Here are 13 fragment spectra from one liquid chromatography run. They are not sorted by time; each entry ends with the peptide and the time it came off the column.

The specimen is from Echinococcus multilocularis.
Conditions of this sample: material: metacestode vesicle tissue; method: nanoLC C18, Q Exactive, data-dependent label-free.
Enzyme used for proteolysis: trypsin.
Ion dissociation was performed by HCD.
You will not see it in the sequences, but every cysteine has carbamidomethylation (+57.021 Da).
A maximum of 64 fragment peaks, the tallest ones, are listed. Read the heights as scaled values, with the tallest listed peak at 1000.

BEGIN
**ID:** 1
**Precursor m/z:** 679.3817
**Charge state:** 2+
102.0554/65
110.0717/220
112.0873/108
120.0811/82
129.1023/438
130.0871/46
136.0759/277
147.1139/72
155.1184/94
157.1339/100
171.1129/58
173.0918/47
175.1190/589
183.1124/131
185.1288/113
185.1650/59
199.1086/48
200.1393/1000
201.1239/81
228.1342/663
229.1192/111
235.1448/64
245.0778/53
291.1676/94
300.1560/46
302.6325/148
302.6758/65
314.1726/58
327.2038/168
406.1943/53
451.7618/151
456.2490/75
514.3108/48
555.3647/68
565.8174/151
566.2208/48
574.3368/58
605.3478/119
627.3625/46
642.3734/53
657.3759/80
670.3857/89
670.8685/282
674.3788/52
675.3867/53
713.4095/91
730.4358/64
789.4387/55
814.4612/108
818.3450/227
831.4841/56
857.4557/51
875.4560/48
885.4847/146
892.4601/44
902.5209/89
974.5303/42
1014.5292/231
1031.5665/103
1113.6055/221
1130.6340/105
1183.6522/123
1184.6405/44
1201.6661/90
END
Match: NIVEATAQSLRR
Estimated probability: 99%
Competing matches: none
Annotation:
175.12  y1
730.44  y6
831.48  y7
902.52  y8
451.76  y8++
1031.57  y9
1130.63  y10
565.82  y10++
228.13  b2
327.20  b3
456.25  b4
1183.65  b11
514.31  y4-NH3
642.37  y5-NH3
713.41  y6-NH3
814.46  y7-NH3
885.48  y8-NH3
1014.53  y9-NH3
1113.61  y10-NH3
200.14  a2
670.39  parent-H2O++
670.87  parent-NH3++
173.09  internal-AT
183.11  internal-SL-H2O
201.12  internal-SL
229.12  internal-VE
300.16  internal-VEA
102.06  imm E
112.09  imm R-NH3
Eluted at 26.5 min

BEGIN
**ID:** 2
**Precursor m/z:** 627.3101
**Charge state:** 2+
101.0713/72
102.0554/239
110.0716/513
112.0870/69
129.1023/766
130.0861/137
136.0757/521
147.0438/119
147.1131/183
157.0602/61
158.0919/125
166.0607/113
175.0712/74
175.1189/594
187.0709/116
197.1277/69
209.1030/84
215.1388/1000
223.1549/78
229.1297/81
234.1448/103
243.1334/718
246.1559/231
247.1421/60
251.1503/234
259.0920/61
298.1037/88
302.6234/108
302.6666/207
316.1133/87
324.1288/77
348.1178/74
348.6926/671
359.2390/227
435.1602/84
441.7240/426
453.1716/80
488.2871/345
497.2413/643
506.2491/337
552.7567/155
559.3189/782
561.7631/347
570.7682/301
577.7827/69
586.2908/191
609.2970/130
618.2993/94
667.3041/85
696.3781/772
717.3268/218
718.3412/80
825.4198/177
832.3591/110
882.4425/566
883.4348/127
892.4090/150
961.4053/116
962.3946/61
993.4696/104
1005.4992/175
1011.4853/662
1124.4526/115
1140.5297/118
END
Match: LEEGEHAEIAR
Estimated probability: 99%
Competing matches: none
Annotation:
175.12  y1
246.16  y2
359.24  y3
488.29  y4
559.32  y5
696.38  y6
348.69  y6++
825.42  y7
882.44  y8
441.72  y8++
1011.49  y9
506.25  y9++
1140.53  y10
570.77  y10++
243.13  b2
158.09  y1-NH3
229.13  y2-NH3
993.47  y9-H2O
497.24  y9-H2O++
561.76  y10-H2O++
215.14  a2
618.30  parent-H2O++
187.07  internal-EG
209.10  internal-HA
259.09  internal-EE
298.10  internal-EEG-H2O
316.11  internal-EEG
324.13  internal-GEH
453.17  internal-EGEH
102.06  imm E
110.07  imm H
112.09  imm R-NH3
Eluted at 16.4 min

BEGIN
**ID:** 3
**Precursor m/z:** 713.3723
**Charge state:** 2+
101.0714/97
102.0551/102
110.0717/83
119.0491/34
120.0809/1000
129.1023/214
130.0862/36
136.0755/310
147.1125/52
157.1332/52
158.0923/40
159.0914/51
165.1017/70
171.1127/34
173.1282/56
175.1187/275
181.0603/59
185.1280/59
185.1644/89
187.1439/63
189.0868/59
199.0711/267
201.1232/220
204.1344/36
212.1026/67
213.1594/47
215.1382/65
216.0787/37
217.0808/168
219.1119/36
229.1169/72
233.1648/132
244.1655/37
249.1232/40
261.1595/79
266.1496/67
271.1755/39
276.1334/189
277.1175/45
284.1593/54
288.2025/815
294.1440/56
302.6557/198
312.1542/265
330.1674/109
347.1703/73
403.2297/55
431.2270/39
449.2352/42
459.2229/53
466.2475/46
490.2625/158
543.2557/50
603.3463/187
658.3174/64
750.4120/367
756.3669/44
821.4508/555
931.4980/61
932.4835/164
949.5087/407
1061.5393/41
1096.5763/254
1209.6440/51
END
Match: ESLFQAFLSDLR
Estimated probability: 99%
Competing matches: none
Annotation:
175.12  y1
288.20  y2
403.23  y3
490.26  y4
603.35  y5
750.41  y6
821.45  y7
949.51  y8
1096.58  y9
217.08  b2
330.17  b3
158.09  y1-NH3
271.18  y2-NH3
931.50  y8-H2O
932.48  y8-NH3
199.07  b2-H2O
312.15  b3-H2O
459.22  b4-H2O
658.32  b6-H2O
102.06  a1
189.09  a2
173.13  internal-SL-CO
201.12  internal-SL
219.11  internal-AF
229.12  internal-DL
233.16  internal-LF-CO
261.16  internal-LF
276.13  internal-FQ
347.17  internal-FQA
101.07  imm Q
120.08  imm F
Eluted at 50.8 min

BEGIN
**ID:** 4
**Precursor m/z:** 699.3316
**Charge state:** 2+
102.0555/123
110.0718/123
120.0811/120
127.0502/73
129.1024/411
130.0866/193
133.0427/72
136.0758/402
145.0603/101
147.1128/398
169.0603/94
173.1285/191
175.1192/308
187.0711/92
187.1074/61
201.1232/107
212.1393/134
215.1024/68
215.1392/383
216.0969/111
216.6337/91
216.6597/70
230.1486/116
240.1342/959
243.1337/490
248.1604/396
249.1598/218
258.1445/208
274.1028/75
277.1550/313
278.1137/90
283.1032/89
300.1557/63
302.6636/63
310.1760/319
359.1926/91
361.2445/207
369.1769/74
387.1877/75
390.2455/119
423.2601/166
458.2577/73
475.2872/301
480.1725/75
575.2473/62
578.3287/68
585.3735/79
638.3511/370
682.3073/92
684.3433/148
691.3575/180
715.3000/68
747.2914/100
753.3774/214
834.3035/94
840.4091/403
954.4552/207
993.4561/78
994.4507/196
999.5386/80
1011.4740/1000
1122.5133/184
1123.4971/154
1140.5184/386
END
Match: GSLEGNSDYNLTK
Estimated probability: 99%
Competing matches: none
Annotation:
147.11  y1
248.16  y2
361.24  y3
475.29  y4
638.35  y5
753.38  y6
840.41  y7
954.46  y8
1011.47  y9
1140.52  y10
145.06  b2
258.14  b3
387.19  b4
129.10  y1-H2O
130.09  y1-NH3
458.26  y4-NH3
993.46  y9-H2O
994.45  y9-NH3
1122.51  y10-H2O
1123.50  y10-NH3
127.05  b2-H2O
240.13  b3-H2O
369.18  b4-H2O
230.15  a3
359.19  a4
169.06  internal-EG-H2O
173.13  internal-SL-CO
187.07  internal-EG
201.12  internal-SL
215.14  internal-LT
243.13  internal-LE
278.11  internal-YN
300.16  internal-LEG
480.17  internal-NSDY
102.06  imm E
136.08  imm Y
Eluted at 22.1 min

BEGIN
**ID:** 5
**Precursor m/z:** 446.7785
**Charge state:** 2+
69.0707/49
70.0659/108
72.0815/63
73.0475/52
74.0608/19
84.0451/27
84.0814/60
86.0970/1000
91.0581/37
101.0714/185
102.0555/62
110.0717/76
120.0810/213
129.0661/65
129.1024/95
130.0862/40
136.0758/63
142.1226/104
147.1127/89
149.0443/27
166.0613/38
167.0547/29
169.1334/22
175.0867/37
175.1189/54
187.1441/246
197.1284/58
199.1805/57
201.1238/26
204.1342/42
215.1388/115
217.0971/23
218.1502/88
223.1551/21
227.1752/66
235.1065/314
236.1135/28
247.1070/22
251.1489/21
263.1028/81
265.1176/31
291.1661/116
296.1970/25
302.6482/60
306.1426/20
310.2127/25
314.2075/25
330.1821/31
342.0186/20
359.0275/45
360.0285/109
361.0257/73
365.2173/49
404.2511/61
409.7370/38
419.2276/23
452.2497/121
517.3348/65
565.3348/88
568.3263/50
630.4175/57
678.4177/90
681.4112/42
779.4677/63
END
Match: ITLLSFAK
Estimated probability: 99%
Competing matches: none
Annotation:
147.11  y1
218.15  y2
365.22  y3
452.25  y4
565.33  y5
678.42  y6
779.47  y7
215.14  b2
129.10  y1-H2O
130.09  y1-NH3
201.12  y2-NH3
197.13  b2-H2O
310.21  b3-H2O
187.14  a2
199.18  internal-LL-CO
217.10  internal-SF-H2O
227.18  internal-LL
235.11  internal-SF
296.20  internal-LLS-H2O
306.14  internal-SFA
314.21  internal-LLS
419.23  internal-LSFA
74.06  imm T
84.08  imm K-NH3
86.10  imm L/I
120.08  imm F
Eluted at 35.5 min

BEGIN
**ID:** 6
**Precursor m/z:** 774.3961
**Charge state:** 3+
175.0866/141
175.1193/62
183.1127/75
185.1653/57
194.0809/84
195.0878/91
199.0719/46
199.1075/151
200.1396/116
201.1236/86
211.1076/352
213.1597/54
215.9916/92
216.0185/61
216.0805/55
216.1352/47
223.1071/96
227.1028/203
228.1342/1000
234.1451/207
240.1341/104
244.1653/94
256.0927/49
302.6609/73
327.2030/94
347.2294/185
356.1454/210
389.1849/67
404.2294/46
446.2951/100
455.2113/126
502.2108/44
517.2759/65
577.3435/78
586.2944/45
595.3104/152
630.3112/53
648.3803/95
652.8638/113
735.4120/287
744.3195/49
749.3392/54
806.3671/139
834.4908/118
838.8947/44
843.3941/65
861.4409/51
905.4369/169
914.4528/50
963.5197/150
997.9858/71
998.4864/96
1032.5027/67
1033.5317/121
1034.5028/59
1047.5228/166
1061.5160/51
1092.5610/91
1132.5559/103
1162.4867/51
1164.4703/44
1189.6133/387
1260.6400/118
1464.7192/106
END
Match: VQVGSEEKGFAPEEVSAMVLSK
Estimated probability: 99%
Competing matches: none
Annotation:
234.15  y2
347.23  y3
446.30  y4
577.34  y5
648.38  y6
735.41  y7
834.49  y8
963.52  y9
1092.56  y10
1189.61  y11
595.31  y11++
1260.64  y12
1464.72  y14
861.44  y16++
997.99  y19++
1047.52  y20++
228.13  b2
327.20  b3
914.45  b9
1061.52  b10
1132.56  b11
216.14  y2-H2O
586.29  y11-H2O++
211.11  b2-NH3
200.14  a2
1033.53  a10
183.11  internal-LS-H2O
185.17  internal-VL-CO
199.11  internal-PE-CO
201.12  internal-LS
213.16  internal-VL
227.10  internal-PE
356.15  internal-PEE
389.18  internal-VSAM
404.23  internal-KGFA
455.21  internal-PEEV
998.49  y19++ M+1
Eluted at 36.5 min

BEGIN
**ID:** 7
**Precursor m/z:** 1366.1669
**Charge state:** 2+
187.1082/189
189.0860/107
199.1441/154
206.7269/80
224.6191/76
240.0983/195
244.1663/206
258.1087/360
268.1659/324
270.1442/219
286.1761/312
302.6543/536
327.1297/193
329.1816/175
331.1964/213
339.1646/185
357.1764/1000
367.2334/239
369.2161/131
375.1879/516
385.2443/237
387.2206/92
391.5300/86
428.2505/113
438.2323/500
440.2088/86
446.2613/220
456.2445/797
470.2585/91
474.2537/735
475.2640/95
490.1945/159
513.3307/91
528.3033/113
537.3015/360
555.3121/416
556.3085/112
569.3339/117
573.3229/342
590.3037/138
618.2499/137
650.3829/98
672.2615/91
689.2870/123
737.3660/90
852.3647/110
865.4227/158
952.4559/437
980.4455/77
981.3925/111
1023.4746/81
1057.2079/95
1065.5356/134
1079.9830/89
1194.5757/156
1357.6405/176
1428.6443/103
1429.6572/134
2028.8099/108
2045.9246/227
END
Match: STSVVVIPDNYQAYEISQFCVSPK
Estimated probability: 99%
Competing matches: none
Annotation:
244.17  y2
331.20  y3
590.30  y5
737.37  y6
865.42  y7
952.46  y8
1065.54  y9
1194.58  y10
1357.64  y11
2045.92  y17
1023.47  y17++
189.09  b2
375.19  b4
474.25  b5
573.32  b6
258.11  b3-H2O
357.18  b4-H2O
456.24  b5-H2O
555.31  b6-H2O
446.26  a5
187.11  internal-SV
199.14  internal-VV
268.17  internal-SVV-H2O
286.18  internal-SVV
327.13  internal-PDN
329.18  internal-ISQ
385.24  internal-SVVV
387.22  internal-TSVV
490.19  internal-PDNY
618.25  internal-PDNYQ
689.29  internal-PDNYQA
Eluted at 41.9 min

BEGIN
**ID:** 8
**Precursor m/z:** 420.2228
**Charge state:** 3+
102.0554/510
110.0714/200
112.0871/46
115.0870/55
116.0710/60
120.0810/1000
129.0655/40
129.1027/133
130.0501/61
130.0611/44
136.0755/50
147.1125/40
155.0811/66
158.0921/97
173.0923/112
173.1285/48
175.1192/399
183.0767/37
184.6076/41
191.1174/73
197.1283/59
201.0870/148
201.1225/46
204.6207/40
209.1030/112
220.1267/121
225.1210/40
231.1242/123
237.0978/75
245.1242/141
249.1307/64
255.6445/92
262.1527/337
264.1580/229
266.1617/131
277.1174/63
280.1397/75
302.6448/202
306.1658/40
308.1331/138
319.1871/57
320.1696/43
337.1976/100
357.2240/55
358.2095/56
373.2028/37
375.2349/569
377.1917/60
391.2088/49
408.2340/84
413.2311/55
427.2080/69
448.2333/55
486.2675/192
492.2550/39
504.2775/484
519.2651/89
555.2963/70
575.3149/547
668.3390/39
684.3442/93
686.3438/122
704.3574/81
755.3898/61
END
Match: KHAAFEAELSR
Estimated probability: 99%
Competing matches: none
Annotation:
175.12  y1
262.15  y2
375.23  y3
504.28  y4
575.31  y5
704.36  y6
266.16  b2
337.20  b3
408.23  b4
204.62  b4++
555.30  b5
684.34  b6
755.39  b7
158.09  y1-NH3
245.12  y2-NH3
357.22  y3-H2O
358.21  y3-NH3
486.27  y4-H2O
686.34  y6-H2O
249.13  b2-NH3
319.19  b3-H2O
320.17  b3-NH3
391.21  b4-NH3
173.09  internal-EA-CO
173.13  internal-LS-CO
183.08  internal-EA-H2O
201.09  internal-EA
201.12  internal-LS
209.10  internal-HA
277.12  internal-FE
280.14  internal-HAA
427.21  internal-HAAF
102.06  imm E
110.07  imm H
112.09  imm R-NH3
120.08  imm F
Eluted at 18.3 min

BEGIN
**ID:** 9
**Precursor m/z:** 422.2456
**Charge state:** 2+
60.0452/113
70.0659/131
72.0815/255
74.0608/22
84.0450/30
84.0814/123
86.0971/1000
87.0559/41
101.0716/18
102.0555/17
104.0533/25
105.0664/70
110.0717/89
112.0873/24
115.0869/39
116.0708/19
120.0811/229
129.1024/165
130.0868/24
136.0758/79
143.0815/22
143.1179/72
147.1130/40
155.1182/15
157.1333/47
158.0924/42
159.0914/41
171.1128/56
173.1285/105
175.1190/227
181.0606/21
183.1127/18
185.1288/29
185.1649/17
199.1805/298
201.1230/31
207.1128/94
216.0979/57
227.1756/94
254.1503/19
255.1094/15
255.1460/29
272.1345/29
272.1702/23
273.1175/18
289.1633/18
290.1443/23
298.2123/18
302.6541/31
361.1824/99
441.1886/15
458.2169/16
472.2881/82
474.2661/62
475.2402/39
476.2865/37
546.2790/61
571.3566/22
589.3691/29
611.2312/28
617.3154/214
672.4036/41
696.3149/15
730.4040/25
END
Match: LLAAWNR
Estimated probability: 99%
Competing matches: none
Annotation:
175.12  y1
289.16  y2
475.24  y3
546.28  y4
617.32  y5
730.40  y6
227.18  b2
298.21  b3
158.09  y1-NH3
272.13  y2-NH3
458.22  y3-NH3
199.18  a2
115.09  internal-AA-CO
143.08  internal-AA
157.13  internal-LA-CO
185.13  internal-LA
86.10  imm L/I
87.06  imm N
112.09  imm R-NH3
159.09  imm W
Eluted at 25.5 min

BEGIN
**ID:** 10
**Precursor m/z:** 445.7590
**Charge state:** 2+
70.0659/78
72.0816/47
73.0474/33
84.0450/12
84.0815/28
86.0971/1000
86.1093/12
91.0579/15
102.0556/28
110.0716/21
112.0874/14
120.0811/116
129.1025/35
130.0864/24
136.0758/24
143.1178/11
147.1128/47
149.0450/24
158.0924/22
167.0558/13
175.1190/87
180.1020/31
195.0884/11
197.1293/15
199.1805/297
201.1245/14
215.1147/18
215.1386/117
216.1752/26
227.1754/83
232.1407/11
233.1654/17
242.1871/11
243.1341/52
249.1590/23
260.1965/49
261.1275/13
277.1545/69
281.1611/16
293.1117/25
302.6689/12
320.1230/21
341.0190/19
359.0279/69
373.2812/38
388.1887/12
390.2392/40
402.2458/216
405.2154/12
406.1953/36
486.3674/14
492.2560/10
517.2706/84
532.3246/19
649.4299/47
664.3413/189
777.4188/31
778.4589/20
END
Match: LLFDGLGR
Estimated probability: 99%
Competing matches: none
Annotation:
175.12  y1
232.14  y2
402.25  y4
517.27  y5
664.34  y6
777.42  y7
227.18  b2
158.09  y1-NH3
215.11  y2-NH3
199.18  a2
320.12  internal-FDG
86.10  imm L/I
112.09  imm R-NH3
120.08  imm F
Probable co-eluting peptide: LEYLLLK, charge 2, m/z 446.28; its peaks: y1 147.11, b2 243.13, y2 260.20, y3 373.28, b3 406.20, y4 486.37, y5 649.43
Eluted at 33.8 min

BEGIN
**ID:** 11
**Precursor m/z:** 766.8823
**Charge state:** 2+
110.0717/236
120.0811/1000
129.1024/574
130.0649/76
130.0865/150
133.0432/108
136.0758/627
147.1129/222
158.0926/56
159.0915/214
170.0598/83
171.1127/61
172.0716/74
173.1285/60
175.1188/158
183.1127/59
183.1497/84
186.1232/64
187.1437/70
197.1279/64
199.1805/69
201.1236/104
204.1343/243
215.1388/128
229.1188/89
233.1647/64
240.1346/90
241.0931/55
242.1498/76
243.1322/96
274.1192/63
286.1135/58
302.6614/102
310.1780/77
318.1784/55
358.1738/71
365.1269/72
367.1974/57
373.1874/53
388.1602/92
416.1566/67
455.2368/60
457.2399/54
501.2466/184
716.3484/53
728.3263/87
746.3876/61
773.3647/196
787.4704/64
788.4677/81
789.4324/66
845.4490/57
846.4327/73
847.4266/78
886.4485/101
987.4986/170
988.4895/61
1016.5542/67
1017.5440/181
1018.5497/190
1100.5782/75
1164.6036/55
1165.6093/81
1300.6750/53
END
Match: GGGNFLTIGFCVYK
Estimated probability: 99%
Competing matches: none
Annotation:
147.11  y1
310.18  y2
716.35  y5
773.36  y6
886.45  y7
987.50  y8
1100.58  y9
172.07  b3
286.11  b4
129.10  y1-H2O
130.09  y1-NH3
416.16  b5-NH3
318.18  internal-IGF
365.13  internal-GFC
120.08  imm F
133.04  imm C(cam)
136.08  imm Y
Eluted at 42.1 min

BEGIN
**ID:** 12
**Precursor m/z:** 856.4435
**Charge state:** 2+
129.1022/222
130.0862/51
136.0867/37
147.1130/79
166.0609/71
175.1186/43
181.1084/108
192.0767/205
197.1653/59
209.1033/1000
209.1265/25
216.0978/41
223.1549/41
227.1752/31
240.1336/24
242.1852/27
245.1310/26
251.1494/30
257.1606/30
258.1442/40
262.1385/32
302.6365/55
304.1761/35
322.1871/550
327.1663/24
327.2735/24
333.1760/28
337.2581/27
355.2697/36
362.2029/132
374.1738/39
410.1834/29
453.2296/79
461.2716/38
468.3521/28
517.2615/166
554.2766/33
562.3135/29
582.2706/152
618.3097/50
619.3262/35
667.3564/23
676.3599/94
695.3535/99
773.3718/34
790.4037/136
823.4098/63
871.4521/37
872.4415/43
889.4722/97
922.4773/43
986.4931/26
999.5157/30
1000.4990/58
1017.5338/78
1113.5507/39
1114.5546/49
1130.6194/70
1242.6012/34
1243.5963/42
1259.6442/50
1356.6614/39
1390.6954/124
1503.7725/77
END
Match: AHIMEIQVNGGTVSQK
Estimated probability: 99%
Competing matches: none
Annotation:
147.11  y1
362.20  y3
461.27  y4
562.31  y5
676.36  y7
790.40  y8
889.47  y9
1017.53  y10
1130.62  y11
1259.64  y12
1390.70  y13
1503.77  y14
209.10  b2
322.19  b3
453.23  b4
582.27  b5
695.35  b6
823.41  b7
922.48  b8
129.10  y1-H2O
130.09  y1-NH3
257.16  y2-H2O
258.14  y2-NH3
773.37  y8-NH3
871.45  y9-H2O
872.44  y9-NH3
999.52  y10-H2O
1000.50  y10-NH3
304.18  b3-H2O
181.11  a2
554.28  a5
667.36  a6
216.10  internal-SQ
223.15  internal-HI-CO
245.13  internal-IM
251.15  internal-HI
374.17  internal-IME
Eluted at 25.5 min

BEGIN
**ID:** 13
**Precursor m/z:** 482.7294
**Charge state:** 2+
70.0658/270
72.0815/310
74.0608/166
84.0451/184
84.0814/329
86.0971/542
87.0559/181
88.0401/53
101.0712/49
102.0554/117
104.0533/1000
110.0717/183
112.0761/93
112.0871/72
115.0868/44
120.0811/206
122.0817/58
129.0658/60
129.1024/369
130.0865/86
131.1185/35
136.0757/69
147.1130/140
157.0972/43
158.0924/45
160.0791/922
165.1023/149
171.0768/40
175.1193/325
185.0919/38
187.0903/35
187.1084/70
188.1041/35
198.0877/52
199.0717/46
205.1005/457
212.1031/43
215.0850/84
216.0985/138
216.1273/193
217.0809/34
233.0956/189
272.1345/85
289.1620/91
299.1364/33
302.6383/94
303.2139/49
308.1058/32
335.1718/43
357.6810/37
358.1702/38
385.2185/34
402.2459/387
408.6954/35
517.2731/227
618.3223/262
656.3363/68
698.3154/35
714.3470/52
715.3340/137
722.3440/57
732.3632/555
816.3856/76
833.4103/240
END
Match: MTNTDLNR
Estimated probability: 99%
Competing matches: none
Annotation:
175.12  y1
289.16  y2
402.25  y3
517.27  y4
618.32  y5
732.36  y6
833.41  y7
233.10  b2
158.09  y1-NH3
272.13  y2-NH3
385.22  y3-NH3
714.35  y6-H2O
715.33  y6-NH3
357.68  y6-H2O++
358.17  y6-NH3++
816.39  y7-NH3
408.70  y7-NH3++
215.09  b2-H2O
205.10  a2
188.10  internal-TN-CO
198.09  internal-TN-H2O
199.07  internal-TD-H2O
216.10  internal-TN
217.08  internal-TD
74.06  imm T
86.10  imm L/I
87.06  imm N
88.04  imm D
104.05  imm M
112.09  imm R-NH3
Eluted at 15.1 min